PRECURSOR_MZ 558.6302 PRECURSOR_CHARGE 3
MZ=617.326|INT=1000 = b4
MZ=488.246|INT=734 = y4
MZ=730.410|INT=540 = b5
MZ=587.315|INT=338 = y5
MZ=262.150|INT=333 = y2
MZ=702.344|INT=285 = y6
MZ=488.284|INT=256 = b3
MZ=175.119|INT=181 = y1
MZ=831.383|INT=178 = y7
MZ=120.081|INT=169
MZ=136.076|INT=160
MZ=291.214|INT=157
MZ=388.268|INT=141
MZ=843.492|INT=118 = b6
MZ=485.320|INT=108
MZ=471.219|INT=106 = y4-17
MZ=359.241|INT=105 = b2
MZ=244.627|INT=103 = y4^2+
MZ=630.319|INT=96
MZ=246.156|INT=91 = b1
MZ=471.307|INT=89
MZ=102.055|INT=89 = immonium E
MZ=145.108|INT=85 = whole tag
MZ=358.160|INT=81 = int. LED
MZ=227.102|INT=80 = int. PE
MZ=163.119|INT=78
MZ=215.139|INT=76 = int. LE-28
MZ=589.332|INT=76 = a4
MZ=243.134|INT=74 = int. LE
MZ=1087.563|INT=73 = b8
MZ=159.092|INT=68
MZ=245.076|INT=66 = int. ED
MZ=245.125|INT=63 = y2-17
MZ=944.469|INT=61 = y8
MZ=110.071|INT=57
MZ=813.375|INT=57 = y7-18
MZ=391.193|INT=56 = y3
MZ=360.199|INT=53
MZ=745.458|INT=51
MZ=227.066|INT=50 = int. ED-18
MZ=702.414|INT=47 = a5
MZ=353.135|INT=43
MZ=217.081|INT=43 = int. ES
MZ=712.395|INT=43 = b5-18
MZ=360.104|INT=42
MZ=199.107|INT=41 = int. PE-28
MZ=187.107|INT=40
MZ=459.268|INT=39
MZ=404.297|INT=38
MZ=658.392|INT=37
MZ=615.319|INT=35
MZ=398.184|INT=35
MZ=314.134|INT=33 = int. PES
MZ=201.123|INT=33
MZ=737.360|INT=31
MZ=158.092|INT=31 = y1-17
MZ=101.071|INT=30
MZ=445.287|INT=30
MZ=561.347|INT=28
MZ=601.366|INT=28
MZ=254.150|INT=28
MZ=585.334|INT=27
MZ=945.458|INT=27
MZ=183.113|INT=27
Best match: (itraq4)-TLEEILEDVPESR
Confidence: very high, 99%
Precursor mass error: +2.8 ppm | Explained intensity: 75% | Bonds covered: 12 of 12 | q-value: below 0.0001 | Protein match: Stimulator of interferon genes protein (Sting1, Q3TBT3) | Taxon: Mus musculus | Precursor neutral mass: 1672.869 Da

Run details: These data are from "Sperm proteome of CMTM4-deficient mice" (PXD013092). Organism: Mus musculus. Recorded for this sample: material: sperm; itraq mix: Cmtm4 knockout and wild type. The protease here was trypsin. Acquisition was done on Q Exactive.